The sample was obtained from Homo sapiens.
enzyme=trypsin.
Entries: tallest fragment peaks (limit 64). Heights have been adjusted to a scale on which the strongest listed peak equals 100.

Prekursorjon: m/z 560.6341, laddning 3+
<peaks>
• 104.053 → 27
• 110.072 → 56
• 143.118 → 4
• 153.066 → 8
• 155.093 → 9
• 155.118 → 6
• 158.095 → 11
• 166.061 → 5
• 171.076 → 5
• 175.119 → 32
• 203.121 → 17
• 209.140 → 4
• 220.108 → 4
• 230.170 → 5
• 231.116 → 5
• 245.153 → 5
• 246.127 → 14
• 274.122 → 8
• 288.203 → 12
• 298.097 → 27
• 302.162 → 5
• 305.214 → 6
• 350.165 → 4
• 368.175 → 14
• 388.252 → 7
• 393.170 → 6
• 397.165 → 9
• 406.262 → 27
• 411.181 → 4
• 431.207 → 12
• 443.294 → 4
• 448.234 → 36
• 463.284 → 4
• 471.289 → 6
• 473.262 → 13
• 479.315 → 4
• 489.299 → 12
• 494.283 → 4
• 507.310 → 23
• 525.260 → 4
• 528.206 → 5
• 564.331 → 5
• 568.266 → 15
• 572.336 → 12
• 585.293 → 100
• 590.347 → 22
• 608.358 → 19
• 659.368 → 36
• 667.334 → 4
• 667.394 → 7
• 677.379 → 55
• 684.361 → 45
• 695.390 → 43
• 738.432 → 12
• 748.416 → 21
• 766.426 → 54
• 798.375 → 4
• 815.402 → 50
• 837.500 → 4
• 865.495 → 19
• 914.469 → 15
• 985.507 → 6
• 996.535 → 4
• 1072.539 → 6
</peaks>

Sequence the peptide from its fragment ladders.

Charge 3+ and m/z 560.6341 put the neutral mass of the precursor at 1678.880 Da.

Starting from water plus a proton (19.018), the y series reads from the C-terminus:
y1 175.119: +156.101 = R
y2 288.203: +113.084 = L/I
y3 448.234: +160.031 = C(+57.02)
y4 585.293: +137.059 = H
y5 684.361: +99.068 = V
y6 815.402: +131.041 = M
y7 914.469: +99.067 = V
y8 985.507: +71.038 = A
y9 1072.539: +87.032 = S
The whole peptide (MH+) lies 607.35 above the last y ion, matching perhaps M(+15.99) + R, after taking off the terminal +304.21 (order unknown)

b ions: N-terminus first, starting mass one proton (1.007):
b1 406.262: +405.255 = T with the terminal +304.21
b2 507.310: +101.048 = T
b3 608.358: +101.048 = T
b4 695.390: +87.032 = S
b5 766.426: +71.036 = A
b6 865.495: +99.069 = V
b7 996.535: +131.040 = M

Match: (tmtpro)-TTTSAVMVHC(cam)LR, calculated mass 1678.882 Da. The mass differences alone cannot distinguish L from I.

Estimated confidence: very high, 99%
Fragment assignments:
- y4, 585.293
- immonium H, 110.072
- b4-H2O, 677.379
- b5, 766.426
- y6, 815.402
- y5, 684.361
- b4, 695.390
- y3, 448.234
- y1, 175.119
- internal HC(cam), 298.097
- b1, 406.262
- immonium M, 104.053
- b2, 507.310
- b3-H2O, 590.347
- b5-H2O, 748.416
- b6, 865.495
- b3, 608.358
- internal VM-CO, 203.121
- y4-NH3, 568.266
- y7, 914.469
- internal C(cam)L-CO, 246.127
- internal MVH, 368.175
- a5, 738.432
- y2, 288.203
- y3-NH3, 431.207
- b2-H2O, 489.299
- internal VHC(cam), 397.165
- internal C(cam)L, 274.122
- a4, 667.394
- y8, 985.507
- y9, 1072.539
- whole tag, 305.214
- internal MVHC(cam), 528.206
- internal VM, 231.116
- a2, 479.315
- b7, 996.535
- internal HC(cam)L, 411.181
- y6-NH3, 798.375
- y5-NH3, 667.334
- a6, 837.500